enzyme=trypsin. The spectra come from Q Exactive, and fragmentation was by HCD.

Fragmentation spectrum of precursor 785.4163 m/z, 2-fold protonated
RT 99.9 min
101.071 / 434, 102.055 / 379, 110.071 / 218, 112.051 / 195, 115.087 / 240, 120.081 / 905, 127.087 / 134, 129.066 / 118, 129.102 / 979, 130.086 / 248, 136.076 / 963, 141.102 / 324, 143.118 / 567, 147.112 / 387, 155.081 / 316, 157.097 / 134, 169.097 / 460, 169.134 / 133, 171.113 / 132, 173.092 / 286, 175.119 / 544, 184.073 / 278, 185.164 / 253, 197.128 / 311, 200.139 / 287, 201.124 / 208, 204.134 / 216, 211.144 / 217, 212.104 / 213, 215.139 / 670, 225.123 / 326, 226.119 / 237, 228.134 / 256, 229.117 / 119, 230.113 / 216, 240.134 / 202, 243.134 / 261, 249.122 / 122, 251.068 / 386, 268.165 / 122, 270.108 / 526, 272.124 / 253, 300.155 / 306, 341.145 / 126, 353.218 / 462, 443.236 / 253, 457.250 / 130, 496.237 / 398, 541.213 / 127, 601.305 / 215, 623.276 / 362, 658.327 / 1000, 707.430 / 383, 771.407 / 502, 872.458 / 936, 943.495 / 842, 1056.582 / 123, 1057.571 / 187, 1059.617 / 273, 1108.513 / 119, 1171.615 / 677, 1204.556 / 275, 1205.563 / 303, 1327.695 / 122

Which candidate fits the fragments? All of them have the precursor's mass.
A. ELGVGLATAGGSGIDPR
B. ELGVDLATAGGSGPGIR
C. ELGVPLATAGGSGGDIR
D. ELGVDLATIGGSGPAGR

D
For the b and y ions, the match counts are 5 for A, 9 for B, 5 for C and 12 for D.

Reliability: very strong, 99%
Fragment matches: 175.119 [y1] | 457.250 [y5] | 601.305 [y7] | 658.327 [y8] | 771.407 [y9] | 872.458 [y10] | 943.495 [y11] | 1056.582 [y12] | 1171.615 [y13] | 1327.695 [y15] | 243.134 [b2] | 300.155 [b3] | 225.123 [b2-H2O] | 496.237 [b5-H2O] | 102.055 [a1] | 215.139 [a2] | 226.119 [internal-GPA] | 228.134 [internal-IGG] | 272.124 [internal-GVD]